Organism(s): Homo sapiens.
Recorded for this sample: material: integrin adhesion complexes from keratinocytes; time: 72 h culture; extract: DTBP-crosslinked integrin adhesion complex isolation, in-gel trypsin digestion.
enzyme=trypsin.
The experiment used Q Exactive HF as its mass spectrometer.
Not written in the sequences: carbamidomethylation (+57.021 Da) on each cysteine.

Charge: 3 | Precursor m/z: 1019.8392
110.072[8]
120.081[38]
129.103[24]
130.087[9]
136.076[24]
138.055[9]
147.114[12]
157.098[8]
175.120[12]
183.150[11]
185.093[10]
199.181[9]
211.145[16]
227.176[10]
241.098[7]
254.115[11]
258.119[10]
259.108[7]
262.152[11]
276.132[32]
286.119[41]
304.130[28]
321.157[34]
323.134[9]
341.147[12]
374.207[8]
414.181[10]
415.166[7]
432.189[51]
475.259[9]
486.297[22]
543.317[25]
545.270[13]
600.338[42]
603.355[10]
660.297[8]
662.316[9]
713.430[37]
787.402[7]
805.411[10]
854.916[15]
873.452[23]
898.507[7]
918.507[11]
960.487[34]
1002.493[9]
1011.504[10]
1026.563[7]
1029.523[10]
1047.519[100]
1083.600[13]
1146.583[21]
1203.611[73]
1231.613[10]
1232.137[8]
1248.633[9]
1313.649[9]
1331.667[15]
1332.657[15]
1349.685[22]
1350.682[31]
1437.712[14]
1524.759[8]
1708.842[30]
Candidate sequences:
* (ac)-NFQLDSKPLYTPSSSFGVSSCLGGPLEK (80%)
What each peak is:
* 120.08 = F immonium
* 129.10 = y_1-H2O
* 130.09 = y_1-NH3
* 136.08 = Y immonium
* 147.11 = y_1
* 157.10 = int(GV)
* 183.15 = int(PL-CO)
* 185.09 = int(PS)
* 211.15 = int(PL)
* 276.13 = a_2
* 286.12 = b_2-H2O
* 304.13 = b_2
* 374.21 = int(PLY)
* 414.18 = b_3-H2O
* 415.17 = b_3-NH3
* 432.19 = b_3
* 475.26 = int(PLYT)
* 486.30 = y_4
* 543.32 = y_5
* 545.27 = b_4
* 600.34 = y_6
* 660.30 = b_5
* 713.43 = y_7
* 854.92 = y_17++
* 873.45 = y_8
* 960.49 = y_9
* 1029.52 = y_10-H2O
* 1047.52 = y_10
* 1146.58 = y_11
* 1203.61 = y_12
* 1231.61 = b_10-NH3
* 1248.63 = b_10
* 1313.65 = y_25++
* 1331.67 = b_11-H2O
* 1332.66 = b_11-NH3
* 1349.69 = b_11
* 1350.68 = y_13
* 1437.71 = y_14
* 1524.76 = y_15
* 1708.84 = y_17